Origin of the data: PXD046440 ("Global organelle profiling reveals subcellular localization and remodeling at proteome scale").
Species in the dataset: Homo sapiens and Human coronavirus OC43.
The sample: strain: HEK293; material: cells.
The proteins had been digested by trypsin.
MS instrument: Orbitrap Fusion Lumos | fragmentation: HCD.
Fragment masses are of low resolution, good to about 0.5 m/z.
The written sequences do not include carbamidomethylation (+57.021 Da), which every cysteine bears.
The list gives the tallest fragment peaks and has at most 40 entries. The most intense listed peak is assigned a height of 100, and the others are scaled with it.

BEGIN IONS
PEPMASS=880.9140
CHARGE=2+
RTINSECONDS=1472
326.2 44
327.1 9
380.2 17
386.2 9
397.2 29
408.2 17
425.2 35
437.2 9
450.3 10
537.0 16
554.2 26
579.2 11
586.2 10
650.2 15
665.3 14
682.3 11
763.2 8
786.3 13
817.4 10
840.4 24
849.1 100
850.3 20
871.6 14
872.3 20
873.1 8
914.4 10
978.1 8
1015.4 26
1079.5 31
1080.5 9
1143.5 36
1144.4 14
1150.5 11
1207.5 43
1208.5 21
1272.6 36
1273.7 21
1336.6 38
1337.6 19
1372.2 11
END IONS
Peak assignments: 450.3 y(3) +QM[Oxidation]R | 579.2 y(4) +E | 650.2 y(5) +A | 763.2 y(6) +L | 1079.5 y(9) +TQS | 1150.5 y(10) +A | 1207.5 y(11) +G | 1336.6 y(12) +E | 326.2 b(4) | 425.2 b(5) +V | 554.2 b(6) +E | 682.3 b(8) +GA | 408.2 b(5)-NH3 | 537.0 b(6)-NH3 | 665.3 b(8)-NH3 | 397.2 a(5) | 1080.5 y(9) M+1 | 1208.5 y(11) M+1 | 1337.6 y(12) M+1
Proposed peptide: PGGNVEGATQSLAEQM[Oxidation]R
Confidence: 0.99
Modifications: oxidation on M16
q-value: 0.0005
From protein: Sequestosome-1 (SQSTM1, Q13501)
Order not shown by the fragments: P1-N4, T9-S11, Q15-R17